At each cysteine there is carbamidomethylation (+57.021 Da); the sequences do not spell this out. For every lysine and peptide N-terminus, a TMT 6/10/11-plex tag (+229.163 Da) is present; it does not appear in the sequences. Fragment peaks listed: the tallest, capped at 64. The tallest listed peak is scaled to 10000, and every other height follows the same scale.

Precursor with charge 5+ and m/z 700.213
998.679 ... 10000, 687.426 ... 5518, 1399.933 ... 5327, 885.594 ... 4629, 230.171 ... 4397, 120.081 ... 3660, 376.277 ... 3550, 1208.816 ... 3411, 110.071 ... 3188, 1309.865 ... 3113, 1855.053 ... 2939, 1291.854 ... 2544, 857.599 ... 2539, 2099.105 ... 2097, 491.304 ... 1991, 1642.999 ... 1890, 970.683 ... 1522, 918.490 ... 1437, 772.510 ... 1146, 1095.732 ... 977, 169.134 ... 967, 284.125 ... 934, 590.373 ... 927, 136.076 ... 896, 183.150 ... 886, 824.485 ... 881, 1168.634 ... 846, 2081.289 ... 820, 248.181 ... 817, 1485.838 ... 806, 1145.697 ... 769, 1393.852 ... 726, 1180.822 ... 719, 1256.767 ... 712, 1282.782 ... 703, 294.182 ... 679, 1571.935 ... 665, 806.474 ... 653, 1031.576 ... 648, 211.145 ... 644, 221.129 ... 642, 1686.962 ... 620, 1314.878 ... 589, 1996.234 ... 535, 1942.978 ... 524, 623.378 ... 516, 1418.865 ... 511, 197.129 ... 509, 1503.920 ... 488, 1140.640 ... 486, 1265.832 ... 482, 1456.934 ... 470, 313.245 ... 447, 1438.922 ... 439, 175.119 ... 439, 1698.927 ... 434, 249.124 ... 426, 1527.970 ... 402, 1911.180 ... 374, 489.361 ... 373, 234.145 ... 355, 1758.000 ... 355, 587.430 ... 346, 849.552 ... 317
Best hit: KQGLLPLTFADPADYNKIHPVDK, probability 99%
Backbone bonds with an ion: 18 of 22; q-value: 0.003; Protein: Aconitate hydratase, mitochondrial (ACO2, Q99798); Location: 701-723
Annotation: 376.277 (y1), 491.304 (y2), 590.373 (y3), 687.426 (y4), 824.485 (y5), 1571.935 (y9), 1686.962 (y10), 1758.000 (y11), 1855.053 (y12), 587.430 (b1), 772.510 (b3), 885.594 (b4), 998.679 (b5), 1095.732 (b6), 1208.816 (b7), 1309.865 (b8), 1456.934 (b9), 1527.970 (b10), 1642.999 (b11), 806.474 (y5-H2O), 1291.854 (b8-H2O), 1438.922 (b9-H2O), 857.599 (a4), 970.683 (a5), 1180.822 (a7), 169.134 (internal-PV-CO), 183.150 (internal-LP-CO), 197.129 (internal-PV), 211.145 (internal-LP), 221.129 (internal-TF-CO), 249.124 (internal-TF), 284.125 (internal-ADP), 918.490 (internal-PADYNK), 110.071 (Imm-H), 120.081 (Imm-F), 136.076 (Imm-Y), 230.171 (cleaved tag)

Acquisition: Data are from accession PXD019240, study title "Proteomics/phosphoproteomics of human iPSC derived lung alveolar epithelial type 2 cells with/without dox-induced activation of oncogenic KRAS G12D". organism=Homo sapiens. Proteolytic enzyme: trypsin. The peptides were measured on Q Exactive HF-X. Processing: isotope clusters collapsed and converted to charge 1; other peaks left as measured.